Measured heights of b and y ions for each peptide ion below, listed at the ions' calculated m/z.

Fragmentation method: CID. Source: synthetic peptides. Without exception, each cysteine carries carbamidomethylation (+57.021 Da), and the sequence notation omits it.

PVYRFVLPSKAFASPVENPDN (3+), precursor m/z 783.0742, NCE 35
345.140 21 y3
438.261 3 b7^2+
459.183 13 y4
588.226 5 y5
594.350 3 b10^2+
629.869 3 b11^2+
703.403 5 b12^2+
736.854 5 y14^2+
738.922 46 b13^2+
762.430 10 b6
793.396 3 y15^2+
871.379 15 y8
875.514 44 b7
880.498 54 b16^2+
942.416 3 y9
945.020 100 b17^2+
994.515 8 y18^2+
1002.041 97 b18^2+
1108.081 23 b20^2+

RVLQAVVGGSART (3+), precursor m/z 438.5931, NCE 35
274.643 2 y6^2+
276.167 2 y2
284.682 6 b5^2+
324.177 35 y7^2+
334.216 41 b6^2+
347.204 5 y3
369.261 3 b3
373.711 3 y8^2+
383.750 100 b7^2+
412.261 62 b8^2+
434.236 2 y4
473.259 4 y10^2+
484.288 7 b10^2+
491.257 29 y5
497.319 1 b4
519.806 2 b11^2+
529.801 12 y11^2+
548.279 60 y6
568.357 16 b5
597.857 34 b12^2+
647.347 24 y7
667.425 35 b6
766.493 4 b7

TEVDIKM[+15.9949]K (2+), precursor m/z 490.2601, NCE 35
231.098 80 b2
268.167 3 y4^2+
294.148 15 y2
325.681 2 y5^2+
330.166 10 b3
343.690 4 b6^2+
375.215 70 y6^2+
417.207 3 b7^2+
422.243 16 y3
439.736 10 y7^2+
445.193 22 b4
535.327 30 y4
558.277 6 b5
650.354 57 y5
686.372 8 b6
749.423 100 y6
833.407 2 b7

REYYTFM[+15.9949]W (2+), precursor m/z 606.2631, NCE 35
205.097 32 y1
286.151 2 b2
306.642 3 b4^2+
352.133 43 y2
430.701 3 b6^2+
449.214 8 b3
499.201 26 y3
504.218 47 b7^2+
612.278 7 b4
713.325 29 b5
763.312 5 y5
860.394 54 b6
926.375 2 y6
1007.429 100 b7

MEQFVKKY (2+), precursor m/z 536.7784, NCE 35
182.081 34 y1
261.090 89 b2
310.176 97 y2
389.149 81 b3
406.737 66 y6^2+
438.271 86 y3
446.241 66 b7^2+
471.258 58 y7^2+
635.286 80 b5
684.408 96 y5
763.381 14 b6
812.466 100 y6
891.476 64 b7
941.509 30 y7

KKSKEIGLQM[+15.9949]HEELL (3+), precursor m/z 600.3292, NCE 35
245.186 7 y2
357.729 4 b6^2+
442.782 7 b8^2+
503.271 2 y4
514.758 4 y8^2+
543.268 4 y9^2+
580.329 15 b10^2+
640.330 4 y5
648.858 11 b11^2+
713.380 17 b12^2+
714.451 11 b6
771.472 11 b7
777.901 91 b13^2+
787.365 4 y6
834.443 100 b14^2+
835.943 63 y14^2+
915.424 2 y7

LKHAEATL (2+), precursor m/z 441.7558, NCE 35
132.102 2 y1
233.150 6 y2
242.186 6 b2
304.187 2 y3
321.166 3 y6^2+
325.685 1 b6^2+
376.208 50 b7^2+
379.245 2 b3
385.214 12 y7^2+
433.229 100 y4
450.282 5 b4
504.266 2 y5
579.325 7 b5
641.325 18 y6
650.362 7 b6
751.410 8 b7
769.420 3 y7

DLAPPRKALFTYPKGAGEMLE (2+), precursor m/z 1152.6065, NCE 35
598.287 2 y11^2+
650.362 2 b6
671.821 2 y12^2+
687.382 2 b12^2+
706.308 7 y7
778.457 6 b7
799.956 3 b14^2+
828.467 3 b15^2+
834.403 7 y8
849.494 7 b8
863.986 15 b16^2+
892.496 5 b17^2+
905.980 2 y16^2+
931.455 54 y9
954.506 2 y17^2+
957.018 12 b18^2+
962.578 10 b9
1003.032 70 y18^2+
1022.538 22 b19^2+
1038.551 13 y19^2+
1079.080 47 b20^2+
1094.519 100 y10
1109.647 14 b10
1195.566 8 y11
1210.694 8 b11
1342.635 9 y12
1373.758 62 b12
1455.719 5 y13
1470.810 3 b13
1526.756 4 y14
1598.905 22 b14
1654.851 2 y15
1655.927 4 b15
1726.964 1 b16
1908.005 2 y17

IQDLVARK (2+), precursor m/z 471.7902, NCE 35
147.113 3 y1
242.150 24 b2
303.214 5 y2
351.219 3 y6^2+
357.177 28 b3
374.251 20 y3
398.737 5 b7^2+
415.248 36 y7^2+
569.329 5 b5
586.404 30 y5
701.430 100 y6
796.468 12 b7
829.489 6 y7

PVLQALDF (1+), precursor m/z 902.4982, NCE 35
281.113 1 y2
310.213 5 b3
438.271 18 b4
465.234 1 y4
509.308 38 b5
593.293 9 y5
622.392 63 b6
706.377 12 y6
737.419 100 b7